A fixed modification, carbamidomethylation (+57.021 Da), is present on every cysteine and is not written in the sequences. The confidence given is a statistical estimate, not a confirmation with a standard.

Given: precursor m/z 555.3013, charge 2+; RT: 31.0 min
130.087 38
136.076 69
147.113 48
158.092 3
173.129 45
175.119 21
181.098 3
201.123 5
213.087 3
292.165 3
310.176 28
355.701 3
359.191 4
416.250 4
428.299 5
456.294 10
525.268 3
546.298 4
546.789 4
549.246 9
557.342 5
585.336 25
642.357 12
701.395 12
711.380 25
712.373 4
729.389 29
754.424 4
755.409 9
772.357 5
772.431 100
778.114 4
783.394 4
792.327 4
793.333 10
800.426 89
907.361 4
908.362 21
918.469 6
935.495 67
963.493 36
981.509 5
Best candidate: RVSIEGSAYK, 99%
PTMs: none
Elemental formula: C48H80N14O16
Theoretical neutral mass: 1108.5877 Da
Protein match: Outer membrane lipoprotein blc (KK1_048779, A0A151QLJ7)
Location: 63-72
Observed mass: 1108.588 Da
Annotated peaks: 130.087 [y1-NH3] | 136.076 [imm Y] | 147.113 [y1] | 173.129 [int SI-CO] | 201.123 [int SI] | 292.165 [y2-H2O] | 310.176 [y2] | 428.299 [a4] | 456.294 [b4] | 525.268 [y5] | 546.298 [p-H2O^2] | 546.789 [p-NH3^2] | 557.342 [a5] | 585.336 [b5] | 642.357 [b6] | 701.395 [a7] | 711.380 [b7-H2O] | 729.389 [b7] | 772.431 [a8] | 783.394 [b8-NH3] | 800.426 [b8] | 935.495 [a9] | 963.493 [b9]

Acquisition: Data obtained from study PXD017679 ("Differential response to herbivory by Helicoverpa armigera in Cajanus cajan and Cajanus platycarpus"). Organism of origin: Cajanus cajan. The peptides result from digestion with trypsin. The instrument in this experiment was Q Exactive HF.